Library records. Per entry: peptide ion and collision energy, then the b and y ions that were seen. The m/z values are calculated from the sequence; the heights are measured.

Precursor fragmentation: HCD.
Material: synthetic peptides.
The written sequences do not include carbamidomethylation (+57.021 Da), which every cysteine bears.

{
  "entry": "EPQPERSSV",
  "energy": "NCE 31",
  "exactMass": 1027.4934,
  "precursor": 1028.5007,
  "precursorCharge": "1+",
  "mz": [227.103, 355.161, 448.251, 674.347, 737.358, 802.405, 824.390, 899.458, 911.422],
  "intensity": [214, 119, 736, 853, 314, 172, 211, 9999, 652],
  "label": ["b(2)", "b(3)", "y(4)", "y(6)", "b(6)", "y(7)", "b(7)", "y(8)", "b(8)"]
}

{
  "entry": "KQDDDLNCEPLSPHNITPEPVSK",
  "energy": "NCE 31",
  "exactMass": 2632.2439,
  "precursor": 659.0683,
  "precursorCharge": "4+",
  "mz": [147.113, 234.145, 257.161, 301.624, 328.684, 358.167, 372.188, 415.188, 430.266, 487.215, 495.203, 505.944, 561.301, 602.242, 609.828, 653.344, 656.361, 709.886, 715.326, 757.409, 758.412, 822.933, 829.369, 870.493, 902.949, 984.536, 989.399, 1118.442, 1121.595, 1218.648, 1305.680],
  "intensity": [698, 1549, 195, 119, 187, 319, 338, 953, 2312, 545, 970, 1090, 1615, 2724, 1907, 1771, 2152, 523, 2544, 1394, 9999, 327, 1942, 475, 476, 621, 466, 509, 245, 837, 217],
  "label": ["y(1)", "y(2)", "b(2)", "b(5)^2", "y(6)^2", "b(6)^2", "b(3)", "b(7)^2", "y(4)", "b(4)", "b(8)^2", "y(14)^3", "y(10)^2", "b(5)", "y(11)^2", "y(12)^2", "y(6)", "y(13)^2", "b(6)", "y(7)", "y(14)^2", "y(15)^2", "b(7)", "y(8)", "y(16)^2", "y(9)", "b(8)", "b(9)", "y(10)", "y(11)", "y(12)"]
}

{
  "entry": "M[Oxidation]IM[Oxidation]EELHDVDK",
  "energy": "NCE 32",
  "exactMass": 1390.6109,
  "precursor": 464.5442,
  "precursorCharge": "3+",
  "mz": [147.113, 261.127, 262.140, 307.151, 361.208, 363.693, 408.162, 428.214, 476.235, 492.735, 537.205, 566.253, 613.294, 622.795, 726.378, 779.331, 855.421, 984.463],
  "intensity": [9999, 2001, 4702, 3842, 3501, 4148, 485, 752, 6572, 1052, 413, 5307, 5385, 654, 2810, 322, 1959, 1365],
  "label": ["y(1)", "b(2)", "y(2)", "y(5)^2", "y(3)", "y(6)^2", "b(3)", "y(7)^2", "y(4)", "y(8)^2", "b(4)", "y(9)^2", "y(5)", "y(10)^2", "y(6)", "b(6)", "y(7)", "y(8)"]
}

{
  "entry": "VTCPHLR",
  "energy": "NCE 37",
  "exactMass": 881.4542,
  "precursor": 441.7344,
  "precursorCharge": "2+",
  "mz": [175.119, 201.123, 261.661, 288.203, 341.676, 392.200, 425.262, 522.315, 682.345, 783.393],
  "intensity": [2245, 644, 1304, 1136, 478, 93, 1570, 9999, 3589, 2541],
  "label": ["y(1)", "b(2)", "y(4)^2", "y(2)", "y(5)^2", "y(6)^2", "y(3)", "y(4)", "y(5)", "y(6)"]
}

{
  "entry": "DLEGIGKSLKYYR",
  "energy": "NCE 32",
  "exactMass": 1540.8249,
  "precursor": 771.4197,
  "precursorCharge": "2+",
  "mz": [175.119, 229.118, 338.182, 358.161, 415.182, 479.279, 501.246, 507.790, 528.266, 564.332, 585.288, 592.843, 629.341, 657.364, 713.383, 713.906, 742.425, 800.415, 829.457, 913.499, 957.552, 1014.573, 1041.594, 1127.657, 1184.679, 1204.657, 1313.721, 1367.721],
  "intensity": [2181, 4360, 901, 1639, 5590, 337, 1758, 2632, 687, 1410, 275, 5039, 1468, 3833, 175, 2568, 1423, 314, 5312, 328, 1896, 9999, 104, 1034, 2693, 116, 886, 130],
  "label": ["y(1)", "b(2)", "y(2)", "b(3)", "b(4)", "y(7)^2", "y(3)", "y(8)^2", "b(5)", "y(9)^2", "b(6)", "y(10)^2", "y(4)", "y(11)^2", "b(7)", "y(12)^2", "y(5)", "b(8)", "y(6)", "b(9)", "y(7)", "y(8)", "b(10)", "y(9)", "y(10)", "b(11)", "y(11)", "b(12)"]
}

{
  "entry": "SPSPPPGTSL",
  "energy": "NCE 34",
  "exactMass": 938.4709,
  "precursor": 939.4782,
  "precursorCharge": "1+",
  "mz": [185.092, 219.134, 272.124, 320.182, 369.177, 377.203, 466.230, 474.256, 563.282, 571.309, 620.304, 668.361, 721.352, 755.393, 808.384, 852.446],
  "intensity": [1039, 106, 373, 56, 607, 58, 508, 1904, 40, 9999, 78, 9569, 131, 435, 65, 27],
  "label": ["b(2)", "y(2)", "b(3)", "y(3)", "b(4)", "y(4)", "b(5)", "y(5)", "b(6)", "y(6)", "b(7)", "y(7)", "b(8)", "y(8)", "b(9)", "y(9)"]
}

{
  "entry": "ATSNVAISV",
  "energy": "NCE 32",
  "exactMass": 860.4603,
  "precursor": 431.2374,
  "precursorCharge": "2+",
  "mz": [118.086, 173.092, 205.118, 374.167, 473.235, 544.273, 657.357],
  "intensity": [4472, 966, 9999, 990, 2383, 1410, 227],
  "label": ["y(1)", "b(2)", "y(2)", "b(4)", "b(5)", "b(6)", "b(7)"]
}

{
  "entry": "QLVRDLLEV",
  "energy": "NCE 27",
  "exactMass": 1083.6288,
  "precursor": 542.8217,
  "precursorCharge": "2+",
  "mz": [118.086, 242.150, 247.129, 341.218, 360.213, 363.219, 419.761, 473.297, 484.282, 497.319, 612.346, 725.430, 744.425, 838.515, 843.493, 956.578, 967.557],
  "intensity": [3757, 1027, 2448, 530, 438, 1274, 1044, 255, 3684, 270, 517, 3427, 884, 9999, 3447, 500, 5454],
  "label": ["y(1)", "b(2)", "y(2)", "b(3)", "y(3)", "b(6)^2", "b(7)^2", "y(4)", "b(8)^2", "b(4)", "b(5)", "b(6)", "y(6)", "b(7)", "y(7)", "y(8)", "b(8)"]
}

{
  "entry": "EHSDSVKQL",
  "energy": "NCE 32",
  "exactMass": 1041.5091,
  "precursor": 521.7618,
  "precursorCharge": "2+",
  "mz": [132.102, 260.160, 267.109, 354.141, 388.255, 392.185, 456.215, 457.241, 469.168, 487.324, 556.200, 574.356, 655.268, 689.383, 776.415, 783.363, 911.422],
  "intensity": [936, 2815, 9999, 1223, 2973, 856, 1972, 1916, 1069, 322, 1931, 562, 3449, 690, 3242, 2008, 269],
  "label": ["y(1)", "y(2)", "b(2)", "b(3)", "y(3)", "b(7)^2", "b(8)^2", "y(8)^2", "b(4)", "y(4)", "b(5)", "y(5)", "b(6)", "y(6)", "y(7)", "b(7)", "b(8)"]
}

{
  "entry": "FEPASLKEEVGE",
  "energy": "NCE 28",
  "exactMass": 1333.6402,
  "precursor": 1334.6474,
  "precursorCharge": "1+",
  "mz": [277.118, 445.208, 532.240, 645.324, 690.330, 773.419, 803.415, 890.447, 902.462, 1031.504, 1058.536, 1130.573, 1187.579, 1187.594],
  "intensity": [686, 482, 1146, 2800, 5068, 1038, 1494, 1914, 5219, 8056, 8700, 9999, 1791, 1791],
  "label": ["b(2)", "b(4)", "b(5)", "b(6)", "y(6)", "b(7)", "y(7)", "y(8)", "b(8)", "b(9)", "y(10)", "b(10)", "y(11)", "b(11)"]
}

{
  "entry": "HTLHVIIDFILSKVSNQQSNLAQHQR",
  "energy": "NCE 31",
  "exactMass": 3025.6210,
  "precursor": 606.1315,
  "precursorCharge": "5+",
  "mz": [175.119, 220.622, 239.114, 245.132, 294.666, 303.178, 320.170, 351.208, 352.198, 376.712, 407.750, 433.733, 440.236, 465.264, 477.249, 489.257, 538.798, 541.279, 546.620, 568.295, 575.631, 588.325, 595.340, 605.308, 606.681, 613.326, 639.332, 651.020, 651.882, 662.329, 695.398, 700.043, 701.409, 705.845, 738.386, 752.416, 755.379, 759.446, 776.080, 813.775, 819.427, 862.943, 866.459, 919.485, 929.520, 953.491, 976.027, 1049.561, 1076.589, 1107.075, 1189.673],
  "intensity": [2068, 906, 947, 4807, 9999, 2156, 950, 7333, 890, 680, 1887, 464, 3742, 7924, 1499, 8539, 5073, 1434, 953, 4255, 1954, 6801, 2407, 701, 1872, 3816, 5444, 2019, 676, 1000, 723, 2378, 2766, 3593, 3906, 1612, 2749, 729, 3259, 942, 1207, 3303, 1243, 3325, 1071, 2284, 1340, 485, 684, 1053, 425],
  "label": ["y(1)", "y(3)^2", "b(2)", "b(4)^2", "b(5)^2", "y(2)", "y(5)^2", "b(6)^2", "b(3)", "y(6)^2", "b(7)^2", "y(7)^2", "y(3)", "b(8)^2", "y(8)^2", "b(4)", "b(9)^2", "y(9)^2", "y(14)^3", "y(4)", "y(15)^3", "b(5)", "b(10)^2", "y(10)^2", "b(16)^3", "y(16)^3", "y(5)", "y(17)^3", "b(11)^2", "y(11)^2", "b(12)^2", "y(18)^3", "b(6)", "y(12)^2", "y(19)^3", "y(6)", "y(13)^2", "b(13)^2", "y(20)^3", "y(21)^3", "y(14)^2", "y(15)^2", "y(7)", "y(16)^2", "b(8)", "y(8)", "y(17)^2", "y(18)^2", "b(9)", "y(19)^2", "b(10)"]
}

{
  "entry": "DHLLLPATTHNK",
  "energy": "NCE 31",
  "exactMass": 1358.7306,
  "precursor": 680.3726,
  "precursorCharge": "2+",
  "mz": [147.113, 253.093, 261.156, 366.177, 398.215, 479.261, 499.262, 550.298, 592.345, 600.310, 607.320, 622.859, 671.347, 768.400, 881.484, 962.531, 994.568, 1107.652],
  "intensity": [395, 9999, 855, 9257, 1313, 5366, 665, 114, 2223, 709, 142, 324, 554, 9052, 3210, 159, 3073, 2087],
  "label": ["y(1)", "b(2)", "y(2)", "b(3)", "y(3)", "b(4)", "y(4)", "b(10)^2", "b(5)", "y(5)", "b(11)^2", "y(11)^2", "y(6)", "y(7)", "y(8)", "b(9)", "y(9)", "y(10)"]
}

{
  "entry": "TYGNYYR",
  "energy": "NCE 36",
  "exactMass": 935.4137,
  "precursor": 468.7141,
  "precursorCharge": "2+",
  "mz": [175.119, 265.118, 338.182, 501.246, 615.289, 672.310, 835.373],
  "intensity": [2165, 472, 730, 709, 1039, 9999, 1251],
  "label": ["y(1)", "b(2)", "y(2)", "y(3)", "y(4)", "y(5)", "y(6)"]
}

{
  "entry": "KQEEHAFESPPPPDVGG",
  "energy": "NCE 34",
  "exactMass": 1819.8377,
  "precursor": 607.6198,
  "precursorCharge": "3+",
  "mz": [133.061, 232.129, 257.161, 326.656, 362.175, 435.709, 444.209, 500.230, 515.246, 541.262, 543.746, 592.273, 638.314, 640.799, 652.305, 689.325, 723.342, 735.367, 737.852, 795.365, 870.410, 999.453, 1086.485, 1183.538, 1280.591],
  "intensity": [2964, 1628, 108, 455, 525, 504, 809, 1127, 280, 936, 9999, 6581, 241, 5673, 611, 1706, 947, 184, 185, 1658, 391, 459, 1567, 590, 328],
  "label": ["y(2)", "y(3)", "b(2)", "b(5)^2", "b(6)^2", "b(7)^2", "y(5)", "b(8)^2", "b(4)", "y(6)", "b(9)^2", "b(10)^2", "y(7)", "b(11)^2", "b(5)", "b(12)^2", "b(6)", "y(8)", "b(13)^2", "b(14)^2", "b(7)", "b(8)", "b(9)", "b(10)", "b(11)"]
}